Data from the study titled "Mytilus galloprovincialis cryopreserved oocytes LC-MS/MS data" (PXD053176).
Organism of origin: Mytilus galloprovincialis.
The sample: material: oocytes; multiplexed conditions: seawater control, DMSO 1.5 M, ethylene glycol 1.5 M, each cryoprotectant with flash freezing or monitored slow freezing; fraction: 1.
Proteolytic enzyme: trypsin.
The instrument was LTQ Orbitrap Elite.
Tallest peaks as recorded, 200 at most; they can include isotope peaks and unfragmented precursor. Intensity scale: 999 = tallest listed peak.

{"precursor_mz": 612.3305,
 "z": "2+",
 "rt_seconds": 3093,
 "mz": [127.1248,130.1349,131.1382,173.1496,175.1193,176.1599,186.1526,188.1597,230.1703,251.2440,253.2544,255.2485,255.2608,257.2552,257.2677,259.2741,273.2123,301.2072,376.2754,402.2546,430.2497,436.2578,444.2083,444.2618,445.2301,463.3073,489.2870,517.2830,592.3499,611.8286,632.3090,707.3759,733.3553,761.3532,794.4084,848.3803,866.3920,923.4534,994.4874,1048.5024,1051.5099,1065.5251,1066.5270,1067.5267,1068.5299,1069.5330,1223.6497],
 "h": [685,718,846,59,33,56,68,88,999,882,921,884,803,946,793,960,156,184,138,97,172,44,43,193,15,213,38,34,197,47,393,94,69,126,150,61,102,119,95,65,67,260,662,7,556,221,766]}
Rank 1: [+229.1629]-AESDESK[+229.1629] 99%
Modifications: a TMT 6/10/11-plex tag on the N-terminus and a TMT 6/10/11-plex tag on K7 | Chemical formula: C45[13C]8H88N10[15N]2O20 | Error: +1.4 ppm | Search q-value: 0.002 | Source protein: 14-3-3 protein gamma/eta (MGAL_10B084759, A0A8B6CDR3) | Protein's organism: Mytilus galloprovincialis | Observed mass: 1222.646 Da
Identified fragments: reporter ion (127.1248), reporter ion (130.1349), reporter ion (131.1382), cleaved tag (230.1703), a1+ (273.2123), b1+ (301.2072), y1+ (376.2754), a2+ (402.2546), b2+ (430.2497), y2+ (463.3073), a3+ (489.2870), b3+ (517.2830), y3+ (592.3499), b4+ (632.3090), y4+ (707.3759), a5+ (733.3553), b5+ (761.3532), y5+ (794.4084), b6+ (848.3803), y6+ (923.4534), precursor+ (1223.6497)